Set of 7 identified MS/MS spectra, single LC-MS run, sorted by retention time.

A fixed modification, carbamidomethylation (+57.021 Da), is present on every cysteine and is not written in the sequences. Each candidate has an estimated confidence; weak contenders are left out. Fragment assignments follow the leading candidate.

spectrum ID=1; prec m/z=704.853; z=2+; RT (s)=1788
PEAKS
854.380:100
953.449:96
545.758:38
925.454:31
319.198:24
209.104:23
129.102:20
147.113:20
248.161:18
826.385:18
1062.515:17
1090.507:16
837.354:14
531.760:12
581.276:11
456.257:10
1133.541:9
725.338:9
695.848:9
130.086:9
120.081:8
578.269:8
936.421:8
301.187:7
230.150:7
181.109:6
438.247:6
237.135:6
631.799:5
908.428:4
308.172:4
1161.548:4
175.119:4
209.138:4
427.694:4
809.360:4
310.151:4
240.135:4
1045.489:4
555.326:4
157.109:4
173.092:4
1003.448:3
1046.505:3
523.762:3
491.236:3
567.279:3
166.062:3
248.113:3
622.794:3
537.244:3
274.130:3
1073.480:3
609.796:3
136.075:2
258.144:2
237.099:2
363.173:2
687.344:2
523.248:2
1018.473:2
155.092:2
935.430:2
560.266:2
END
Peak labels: 854.380 b7; 953.449 b8; 545.758 b9²⁺; 925.454 a8; 319.198 y3; 209.104 internal HA; 129.102 y1-H2O; 147.113 y1; 248.161 y2; 826.385 a7; 1062.515 a9; 1090.507 b9; 837.354 b7-NH3; 581.276 b10²⁺; 456.257 y4; 725.338 b6; 695.848 precursor-H2O²⁺; 130.086 y1-NH3; 120.081 immonium F; 578.269 b5; 936.421 b8-NH3; 301.187 y3-H2O; 230.150 y2-H2O; 181.109 internal HA-CO; 438.247 y4-H2O; 237.135 internal VH; 631.799 b11²⁺; 308.172 internal VHA; 1161.548 b10; 209.138 internal VH-CO; 427.694 b7²⁺; 310.151 internal HAT; 555.326 y5; 173.092 internal AT; 491.236 b4; 622.794 b11-H2O²⁺; 537.244 b9-NH3²⁺; 1073.480 b9-NH3; 136.075 immonium Y; 363.173 b6²⁺; 935.430 b8-H2O
Candidates, best first:
- RGYNSFEVHATK 99%
Modifications: none
Molecular formula: C62H93N19O19
Calculated mass: 1407.6895 Da
Bond coverage: 8 of 11
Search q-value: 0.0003
Protein: Flagellar filament outer layer protein FlaA, putative (TDE_1409, Q73MU8)
Precursor neutral mass: 1407.691 Da
Order taken from the database: R1-N4

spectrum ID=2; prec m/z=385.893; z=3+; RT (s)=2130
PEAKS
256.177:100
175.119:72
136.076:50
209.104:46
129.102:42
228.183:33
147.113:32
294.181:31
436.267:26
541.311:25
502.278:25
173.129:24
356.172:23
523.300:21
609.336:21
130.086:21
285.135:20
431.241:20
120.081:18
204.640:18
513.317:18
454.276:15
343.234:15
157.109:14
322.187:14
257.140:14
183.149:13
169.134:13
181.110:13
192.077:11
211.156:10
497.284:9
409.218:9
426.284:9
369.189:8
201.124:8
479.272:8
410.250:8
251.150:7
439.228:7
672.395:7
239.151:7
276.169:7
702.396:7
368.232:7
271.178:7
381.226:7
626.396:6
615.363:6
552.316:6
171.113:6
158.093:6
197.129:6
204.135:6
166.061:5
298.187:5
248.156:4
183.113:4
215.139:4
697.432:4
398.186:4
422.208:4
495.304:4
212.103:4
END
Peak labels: 256.177 b2; 129.102 y1-H2O; 228.183 a2; 147.113 y1; 294.181 y2; 436.267 b4-H2O; 541.311 b5; 502.278 y4; 356.172 internal AHF; 523.300 b5-H2O; 130.086 y1-NH3; 431.241 y3; 120.081 b2-NH3²⁺; 513.317 a5; 454.276 b4; 322.187 internal IAH; 409.218 internal SIAH; 426.284 a4; 239.151 b2-NH3; 276.169 y2-H2O; 702.396 y6; 615.363 y5
Candidates, best first:
- RVPTSIAHFK 99%
Modifications: none
Molecular formula: C53H86N16O13
Calculated mass: 1154.6560 Da
Bond coverage: 7 of 9
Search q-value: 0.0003
Protein: Aldehyde dehydrogenase (TDE_2512, Q73JU9)
Precursor neutral mass: 1154.657 Da
Order taken from the database: R1-V2, P3-T4

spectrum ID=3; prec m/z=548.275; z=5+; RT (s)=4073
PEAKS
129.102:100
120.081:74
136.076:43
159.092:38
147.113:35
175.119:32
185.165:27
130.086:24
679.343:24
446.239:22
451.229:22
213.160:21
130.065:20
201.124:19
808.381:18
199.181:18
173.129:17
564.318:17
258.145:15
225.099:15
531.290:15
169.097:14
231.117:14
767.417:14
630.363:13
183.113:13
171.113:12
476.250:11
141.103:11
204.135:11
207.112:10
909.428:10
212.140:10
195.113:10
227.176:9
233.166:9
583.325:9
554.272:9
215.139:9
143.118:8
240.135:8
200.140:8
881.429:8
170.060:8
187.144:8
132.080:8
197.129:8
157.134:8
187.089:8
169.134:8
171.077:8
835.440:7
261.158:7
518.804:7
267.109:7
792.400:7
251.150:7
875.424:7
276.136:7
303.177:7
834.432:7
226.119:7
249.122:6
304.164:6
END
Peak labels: 129.102 y1-H2O; 159.092 immonium W; 147.113 y1; 130.086 y1-NH3; 446.239 y4; 258.145 y2-NH3; 767.417 y7; 630.363 y6; 476.250 b4; 212.140 b2-CH4SO; 195.113 y3²⁺; 583.325 y10²⁺; 518.804 y9²⁺; 792.400 y20³⁺; 276.136 b2
Candidates, best first:
- KM(+15.99)SLEGLSHEEWEELRHALGNQK 90%
Modifications: oxidation on M2
Molecular formula: C117H185N35O39S
Calculated mass: 2736.3290 Da
Bond coverage: 10 of 22
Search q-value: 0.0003
Protein: Serine hydroxymethyltransferase (glyA, Q73JA7)
Precursor neutral mass: 2736.339 Da
Order taken from the database: K1-M2, E5-E13, L15-R16, A18-L19, N21-Q22

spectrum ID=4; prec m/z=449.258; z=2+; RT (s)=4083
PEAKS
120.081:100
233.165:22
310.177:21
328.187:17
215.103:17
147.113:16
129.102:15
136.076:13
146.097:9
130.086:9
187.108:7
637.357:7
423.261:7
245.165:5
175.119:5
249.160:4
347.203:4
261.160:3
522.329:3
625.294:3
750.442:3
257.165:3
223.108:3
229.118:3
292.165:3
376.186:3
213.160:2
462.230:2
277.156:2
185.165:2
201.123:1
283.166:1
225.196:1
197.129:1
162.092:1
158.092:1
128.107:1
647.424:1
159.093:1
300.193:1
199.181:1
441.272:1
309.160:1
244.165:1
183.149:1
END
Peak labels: 120.081 immonium F; 233.165 a2; 310.177 y2; 328.187 internal LDV; 215.103 internal DV; 147.113 y1; 129.102 y1-H2O; 136.076 immonium Y; 130.086 y1-NH3; 187.108 internal DV-CO; 637.357 y5; 423.261 y3; 249.160 internal LY-CO; 261.160 b2; 522.329 y4; 750.442 y6; 229.118 internal LD; 292.165 y2-H2O; 376.186 b3; 213.160 internal VL; 277.156 internal LY; 185.165 internal VL-CO; 201.123 internal LD-CO; 441.272 internal LDVL
Candidates, best first:
- FLDVLYK 99%
Modifications: none
Molecular formula: C45H68N8O11
Calculated mass: 896.5008 Da
Bond coverage: 6 of 6
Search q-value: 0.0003
Protein: Cobyrinic acid a,c-diamide synthase, putative (TDE_2658, Q73JB7)
Precursor neutral mass: 896.501 Da
Order taken from the database: none

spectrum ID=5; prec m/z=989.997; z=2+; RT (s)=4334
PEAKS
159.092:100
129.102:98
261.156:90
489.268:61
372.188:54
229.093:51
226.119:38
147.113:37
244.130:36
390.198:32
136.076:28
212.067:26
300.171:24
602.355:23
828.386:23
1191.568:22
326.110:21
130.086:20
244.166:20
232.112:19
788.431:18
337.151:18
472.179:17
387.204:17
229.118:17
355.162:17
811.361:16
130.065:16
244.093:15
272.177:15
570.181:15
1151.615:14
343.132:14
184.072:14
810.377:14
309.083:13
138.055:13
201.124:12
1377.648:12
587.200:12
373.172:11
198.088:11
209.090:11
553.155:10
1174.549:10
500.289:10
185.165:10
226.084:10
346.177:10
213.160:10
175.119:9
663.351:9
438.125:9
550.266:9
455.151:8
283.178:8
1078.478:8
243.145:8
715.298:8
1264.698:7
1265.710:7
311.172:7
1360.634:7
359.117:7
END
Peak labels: 159.092 immonium W; 129.102 y1-H2O; 261.156 y2; 489.268 y4; 372.188 y3-H2O; 229.093 b2; 147.113 y1; 244.130 y2-NH3; 390.198 y3; 136.076 immonium Y; 212.067 b2-NH3; 300.171 internal LW; 602.355 y5; 828.386 b7; 1191.568 b10; 326.110 b3-NH3; 130.086 y1-NH3; 788.431 y6; 472.179 b4; 387.204 internal SLW; 229.118 internal VE; 811.361 b7-NH3; 244.093 internal NE; 272.177 internal LW-CO; 570.181 b5-NH3; 1151.615 y9; 343.132 b3; 810.377 b7-H2O; 201.124 internal SL; 1377.648 b11; 587.200 b5; 373.172 y3-NH3; 1174.549 b10-NH3; 500.289 internal SLWI; 185.165 internal IV-CO; 226.084 internal NE-H2O; 213.160 internal IV; 550.266 internal YSLW; 455.151 b4-NH3; 1078.478 b9; 243.145 y2-H2O; 715.298 b6; 1264.698 y10; 1265.710 y10+i; 1360.634 b11-NH3; 359.117 internal NED
Candidates, best first:
- NNNEDKLYSLWIVENK 99%
Modifications: none
Molecular formula: C88H135N23O29
Calculated mass: 1977.9796 Da
Bond coverage: 13 of 15
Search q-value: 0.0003
Protein: Conserved domain protein (TDE_0752, Q73PP5)
Precursor neutral mass: 1977.979 Da
Order taken from the database: Y8-S9

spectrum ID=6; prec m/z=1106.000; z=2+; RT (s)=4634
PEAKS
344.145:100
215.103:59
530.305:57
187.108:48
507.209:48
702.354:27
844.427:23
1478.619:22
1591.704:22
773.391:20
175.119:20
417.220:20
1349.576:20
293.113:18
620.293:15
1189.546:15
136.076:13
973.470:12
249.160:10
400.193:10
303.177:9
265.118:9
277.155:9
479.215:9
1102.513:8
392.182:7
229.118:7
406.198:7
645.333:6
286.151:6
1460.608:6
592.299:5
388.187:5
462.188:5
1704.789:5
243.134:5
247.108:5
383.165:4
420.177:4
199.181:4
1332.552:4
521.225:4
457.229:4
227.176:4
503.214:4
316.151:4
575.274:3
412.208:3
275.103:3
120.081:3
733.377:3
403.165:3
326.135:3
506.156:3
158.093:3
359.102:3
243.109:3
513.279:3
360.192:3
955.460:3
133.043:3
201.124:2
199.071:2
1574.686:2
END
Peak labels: 344.145 b3; 215.103 b2; 530.305 y4; 187.108 a2; 507.209 b4; 702.354 y6; 844.427 y8; 1478.619 y13; 1591.704 y14; 773.391 y7; 175.119 y1; 417.220 y3; 1349.576 y12; 293.113 internal EY; 620.293 b5; 1189.546 y11; 136.076 immonium Y; 973.470 y9; 249.160 internal YI-CO; 400.193 y3-NH3; 303.177 y2; 265.118 internal EY-CO; 277.155 internal YI; 479.215 a4; 1102.513 y10; 392.182 internal VEY; 229.118 internal VE; 406.198 internal EYI; 645.333 y5; 286.151 y2-NH3; 1460.608 y13-H2O; 592.299 a5; 388.187 internal EYI-H2O; 1704.789 y15; 243.134 internal IE; 199.181 internal II-CO; 1332.552 y12-NH3; 227.176 internal II; 316.151 a3; 275.103 internal EY-H2O; 733.377 b6; 403.165 internal IEC; 326.135 b3-H2O; 506.156 internal ECSE; 158.093 y1-NH3; 243.109 internal NQ; 513.279 y4-NH3; 955.460 y9-H2O; 133.043 immonium C(cam); 201.124 internal VE-CO; 1574.686 y14-NH3
Candidates, best first:
- DVEYIIECSEEAAGDINQR 99%
Modifications: only the fixed ones
Molecular formula: C91H143N25O37S
Calculated mass: 2209.9797 Da
Bond coverage: 17 of 18
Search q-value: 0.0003
Protein: Glycine reductase complex protein GrdC (grdC, Q73R51)
Precursor neutral mass: 2209.985 Da
Order taken from the database: D1-V2

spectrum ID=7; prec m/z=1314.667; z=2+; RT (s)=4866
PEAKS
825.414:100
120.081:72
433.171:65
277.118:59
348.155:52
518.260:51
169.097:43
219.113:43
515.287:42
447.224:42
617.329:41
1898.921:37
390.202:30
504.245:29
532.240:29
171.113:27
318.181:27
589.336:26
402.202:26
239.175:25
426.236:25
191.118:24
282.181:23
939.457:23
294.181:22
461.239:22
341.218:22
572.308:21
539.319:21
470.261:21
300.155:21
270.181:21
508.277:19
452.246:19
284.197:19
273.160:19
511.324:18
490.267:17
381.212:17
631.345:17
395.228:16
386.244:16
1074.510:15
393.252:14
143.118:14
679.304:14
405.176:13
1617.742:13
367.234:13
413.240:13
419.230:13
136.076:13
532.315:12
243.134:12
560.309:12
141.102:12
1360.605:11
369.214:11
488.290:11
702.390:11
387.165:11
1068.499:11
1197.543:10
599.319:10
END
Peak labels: 825.414 y7; 120.081 immonium F; 433.171 internal PGYD; 348.155 internal AFE; 447.224 b4; 617.329 b6; 1898.921 y17; 390.202 internal FEL; 532.240 internal PGYDV; 171.113 b2; 318.181 b3; 589.336 a6; 426.236 internal PAISG; 282.181 internal IPA; 939.457 y8; 294.181 y2; 461.239 internal AFEL; 539.319 internal PAISGL; 300.155 internal ELG; 508.277 y4; 284.197 internal LGI; 490.267 y4-H2O; 393.252 y3; 143.118 a2; 679.304 internal PGYDVF; 1617.742 y14; 413.240 internal ELGI; 419.230 a4; 136.076 immonium Y; 532.315 a5; 560.309 b5; 1360.605 y11; 369.214 internal PAIS; 1068.499 y9; 1197.543 y10; 599.319 b6-H2O
Candidates, best first:
- VAFELGIPAISGLYEENPGYDVFK 99%
Modifications: none
Molecular formula: C124H182N26O37
Calculated mass: 2627.3159 Da
Bond coverage: 15 of 23
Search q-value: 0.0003
Protein: Glycine reductase complex selenoprotein GrdB2 (grdB-2, Q73KU8)
Precursor neutral mass: 2627.319 Da
Order taken from the database: V1-A2, P8-I10, S11-L13, P18-Y20, F23-K24

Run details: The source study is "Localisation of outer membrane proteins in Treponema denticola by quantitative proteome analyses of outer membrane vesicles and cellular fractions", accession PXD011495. The sample originates from Treponema denticola ATCC 35405. Label-free proteomics of Treponema denticola outer membrane vesicles and cellular fractions to localise outer membrane proteins and lipoproteins. Whole cell samples are compared with other fractions across replicates. Digestion enzyme: trypsin. Data were collected with HCD fragmentation on Q Exactive.